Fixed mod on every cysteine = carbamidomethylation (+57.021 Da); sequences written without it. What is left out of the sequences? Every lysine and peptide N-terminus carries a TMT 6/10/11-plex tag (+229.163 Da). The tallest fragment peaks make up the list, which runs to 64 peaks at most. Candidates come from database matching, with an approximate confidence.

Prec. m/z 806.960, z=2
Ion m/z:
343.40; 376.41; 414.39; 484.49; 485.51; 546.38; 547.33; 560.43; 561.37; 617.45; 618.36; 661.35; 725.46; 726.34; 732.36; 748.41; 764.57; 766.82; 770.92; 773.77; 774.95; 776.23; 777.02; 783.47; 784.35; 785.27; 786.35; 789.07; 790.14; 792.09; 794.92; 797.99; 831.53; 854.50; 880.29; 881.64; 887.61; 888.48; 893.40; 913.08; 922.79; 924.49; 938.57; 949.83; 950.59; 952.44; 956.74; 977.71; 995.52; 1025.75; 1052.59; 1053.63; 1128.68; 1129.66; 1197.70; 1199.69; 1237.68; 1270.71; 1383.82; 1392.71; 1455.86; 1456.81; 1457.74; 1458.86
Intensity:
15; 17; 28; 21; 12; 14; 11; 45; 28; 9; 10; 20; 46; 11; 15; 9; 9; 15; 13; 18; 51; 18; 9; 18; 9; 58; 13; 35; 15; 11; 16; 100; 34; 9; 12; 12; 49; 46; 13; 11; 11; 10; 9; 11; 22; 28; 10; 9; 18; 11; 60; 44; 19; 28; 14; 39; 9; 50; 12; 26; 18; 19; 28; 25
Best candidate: LAFGGGGYTPSK
Match probability: 99%
Other contenders: n/a
PTMs: only the fixed ones
Formula: C69[13C]8H119N15[15N]2O20
Cleavages seen: 9 of 11
Source protein: Dehydrogenase/reductase SDR family member 9 (Dhrs9, Q58NB6)
Organism: Mus musculus
Measured neutral mass: 1611.905 Da
Peak annotations: 343.40 b1, 376.41 y1, 414.39 b2, 560.43 y3, 561.37 b3, 618.36 b4, 661.35 y4, 732.36 b6, 797.99 precursor-H2O++, 881.64 y6, 938.57 y7, 952.44 b8, 995.52 y8, 1052.59 y9, 1199.69 y10, 1237.68 b11, 1270.71 y11

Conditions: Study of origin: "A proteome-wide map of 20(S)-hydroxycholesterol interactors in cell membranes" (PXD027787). The analysed material came from Mus musculus. Experimental condition: strain: NIH3T3; material: cell lysate; extract: biotinylated 20(S)-hydroxycholesterol probe pulldown; method: TMT6plex labelling, real-time search. Digested with trypsin. Fragmentation | CID. Fragments were measured at unit resolution, so match them within 0.5 m/z.